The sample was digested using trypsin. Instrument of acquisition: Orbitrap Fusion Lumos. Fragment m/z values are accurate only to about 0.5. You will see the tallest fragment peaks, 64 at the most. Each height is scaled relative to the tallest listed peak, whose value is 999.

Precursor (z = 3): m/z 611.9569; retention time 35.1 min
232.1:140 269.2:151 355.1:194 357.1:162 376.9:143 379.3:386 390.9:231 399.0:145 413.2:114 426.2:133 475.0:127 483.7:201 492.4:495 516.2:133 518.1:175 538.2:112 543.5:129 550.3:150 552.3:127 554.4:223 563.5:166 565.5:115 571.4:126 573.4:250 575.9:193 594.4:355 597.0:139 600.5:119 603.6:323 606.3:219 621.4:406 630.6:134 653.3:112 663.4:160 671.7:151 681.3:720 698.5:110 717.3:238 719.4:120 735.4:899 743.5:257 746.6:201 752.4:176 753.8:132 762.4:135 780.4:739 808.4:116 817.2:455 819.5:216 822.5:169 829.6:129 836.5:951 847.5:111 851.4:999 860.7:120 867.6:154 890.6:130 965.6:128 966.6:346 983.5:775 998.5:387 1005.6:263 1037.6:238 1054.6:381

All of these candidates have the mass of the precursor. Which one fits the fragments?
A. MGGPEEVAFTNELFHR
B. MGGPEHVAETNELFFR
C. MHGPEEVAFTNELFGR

Candidate C, MHGPEEVAFTNELFGR. b and y ions with a match: 1 for A, 4 for B and 18 for C.

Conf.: very high
Identified fragments: 232.1 [y2]; 269.2 [b2]; 379.3 [y3]; 390.9 [b7++]; 426.2 [b8++]; 492.4 [y4]; 550.3 [b10++]; 552.3 [b5]; 606.3 [parent-H2O+++]; 621.4 [y5]; 653.3 [a6]; 681.3 [b6]; 719.4 [b13-H2O++]; 735.4 [y6]; 752.4 [a7]; 762.4 [b7-H2O]; 780.4 [b7]; 819.5 [y7-NH3]; 836.5 [y7]; 851.4 [b8]; 983.5 [y8]; 998.5 [b9]; 1054.6 [y9]